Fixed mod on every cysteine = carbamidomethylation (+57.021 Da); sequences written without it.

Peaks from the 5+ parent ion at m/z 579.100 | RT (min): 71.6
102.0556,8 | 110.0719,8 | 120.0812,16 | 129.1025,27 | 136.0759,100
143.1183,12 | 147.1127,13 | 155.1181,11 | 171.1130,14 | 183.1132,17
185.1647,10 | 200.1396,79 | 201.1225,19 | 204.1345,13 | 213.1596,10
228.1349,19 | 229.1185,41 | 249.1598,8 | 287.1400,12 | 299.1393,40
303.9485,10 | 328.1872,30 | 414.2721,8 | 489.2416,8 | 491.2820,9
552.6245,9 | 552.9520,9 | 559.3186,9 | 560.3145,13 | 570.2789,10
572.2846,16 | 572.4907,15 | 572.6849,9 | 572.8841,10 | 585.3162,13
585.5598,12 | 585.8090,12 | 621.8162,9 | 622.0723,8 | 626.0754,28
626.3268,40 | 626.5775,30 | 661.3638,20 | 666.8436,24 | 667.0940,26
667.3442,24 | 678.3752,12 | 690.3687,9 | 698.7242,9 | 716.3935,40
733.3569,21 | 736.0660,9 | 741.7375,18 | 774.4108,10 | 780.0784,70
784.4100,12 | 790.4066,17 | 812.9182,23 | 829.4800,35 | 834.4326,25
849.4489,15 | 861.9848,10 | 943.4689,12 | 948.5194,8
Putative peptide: NLYYDEDQKLNMKDNVRPLQPLGK (confidence 0.90)
Modified residues: none
Chemical formula: C127H203N35O40S
Calculated mass: 2890.4647 Da
Backbone bonds with an ion: 9 of 23
Source protein: Carbonic anhydrase 4 (Ca4, Q64444)
Residues: 248-271
Measured neutral mass: 2890.464 Da
Fragment ions:
* 147.11 = y1+ +K
* 204.13 = y2+ +G
* 414.27 = y4+ +PL
* 861.98 = y15++
* 698.72 = y18+++ +DQK
* 741.74 = y19+++ +E
* 780.08 = y20+++ +D
* 834.43 = y21+++ +Y
* 228.13 = b2+ +NL
* 129.10 = y1-H2O+
* 200.14 = a2+
* 102.06 = imm. E
* 136.08 = imm. Y

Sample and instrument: The sample comes from Mus musculus. enzyme=trypsin. Instrument and fragmentation method: Q Exactive HF-X, HCD.